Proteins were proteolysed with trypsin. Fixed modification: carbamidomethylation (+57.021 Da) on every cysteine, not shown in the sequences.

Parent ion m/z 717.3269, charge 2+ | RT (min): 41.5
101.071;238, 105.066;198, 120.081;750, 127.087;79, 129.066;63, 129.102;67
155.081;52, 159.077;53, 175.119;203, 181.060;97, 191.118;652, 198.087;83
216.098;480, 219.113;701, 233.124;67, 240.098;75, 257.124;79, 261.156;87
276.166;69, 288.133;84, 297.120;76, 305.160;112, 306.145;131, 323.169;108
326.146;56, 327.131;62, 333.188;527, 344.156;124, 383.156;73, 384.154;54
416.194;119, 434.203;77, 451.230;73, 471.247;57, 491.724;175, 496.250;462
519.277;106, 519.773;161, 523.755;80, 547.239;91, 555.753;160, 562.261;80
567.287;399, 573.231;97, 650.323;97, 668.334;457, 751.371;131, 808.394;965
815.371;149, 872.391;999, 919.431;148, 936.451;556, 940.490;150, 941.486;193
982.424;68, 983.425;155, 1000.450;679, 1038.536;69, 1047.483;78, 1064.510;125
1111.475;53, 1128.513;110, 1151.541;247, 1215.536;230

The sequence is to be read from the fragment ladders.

A precursor at m/z 717.3269 with charge 2+ means a neutral mass of 1432.639 Da.

y series, reading in from the C-terminus, initial value water plus a proton (19.018):
y1 175.119: +156.101 = R
y2 276.166: +101.047 = T
y3 333.188: +57.022 = G
y4 496.250: +163.062 = Y
y5 567.287: +71.037 = A
y6 668.334: +101.047 = T
y7 815.371: +147.037 = M(+15.99)
y8 872.391: +57.020 = G
y9 1000.450: +128.059 = Q
y10 1128.513: +128.063 = Q
y11 1215.536: +87.023 = S
Gap from the last y ion to MH+: 218.11 = maybe A + F; order not shown

The b-ion series, read from the N-terminus, with a start of 1.007 (one proton):
b2 219.113: +218.106 = maybe A + F; order not shown
b3 306.145: +87.032 = S
b4 434.203: +128.058 = Q
b5 562.261: +128.058 = Q

These steps get as far as {218.106}SQQGM(+15.99)TAYGTR, leaving the gaps open.

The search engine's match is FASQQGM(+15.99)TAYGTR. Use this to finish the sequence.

FA weighs 218.106, for the gap of 218.106.
Calculated mass 1432.641 Da; observed 1432.639 Da.

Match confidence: very strong, 99%
Labelled peaks:
ion	m/z
imm(Q)	101.071
imm(F)	120.081
internal-AS	159.077
y1	175.119
a2	191.118
internal-SQ-H2O	198.087
internal-SQ	216.098
b2	219.113
internal-QQ	257.124
y2	276.166
b3-H2O	288.133
b3	306.145
internal-SQQ-H2O	326.146
y3	333.188
internal-SQQ	344.156
b4-H2O	416.194
b4	434.203
y9-H2O^2	491.724
y4	496.250
y10-H2O^2	555.753
b5	562.261
y5	567.287
y6-H2O	650.323
y6	668.334
y7-CH4SO	751.371
y8-CH4SO	808.394
y7	815.371
y8	872.391
y9-CH4SO	936.451
y9-NH3	983.425
y9	1000.450
y10-CH4SO	1064.510
y10-NH3	1111.475
y10	1128.513
y11-CH4SO	1151.541
y11	1215.536